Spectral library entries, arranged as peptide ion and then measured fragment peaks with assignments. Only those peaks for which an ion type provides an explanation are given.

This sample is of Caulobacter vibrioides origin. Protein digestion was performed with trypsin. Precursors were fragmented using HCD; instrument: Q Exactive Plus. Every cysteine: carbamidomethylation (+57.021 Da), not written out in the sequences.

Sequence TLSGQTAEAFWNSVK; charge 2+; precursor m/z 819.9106
120.081;24.6 immonium F
129.103;5.8 y1-H2O+
130.086;2.6 y1-NH3+
145.061;6.2 internal SG
147.113;9.0 y1+
159.092;2.9 immonium W
186.087;6.4 internal GQ
187.144;100.0 a2+
201.088;2.7 internal AE
201.124;2.7 internal LS
215.139;35.3 b2+
246.182;2.9 y2+
273.120;11.9 internal SGQ
287.134;2.4 internal GQT
302.172;8.9 b3+
333.214;8.7 y3+
341.182;3.1 b4-H2O+
374.167;5.4 internal SGQT
447.255;14.8 y4+
570.291;2.3 b6-H2O+
633.336;20.7 y5+
703.842;2.3 y13-H2O++
780.405;17.4 y6+
851.441;20.1 y7+
962.473;2.6 y8-H2O+
980.484;23.9 y8+
1051.520;24.5 y9+
1152.568;26.3 y10+
1337.655;11.6 y12+
1406.663;2.2 y13-H2O+
1407.676;2.4 y13-H2O+ isotope
1424.676;19.2 y13+
How sure: 99%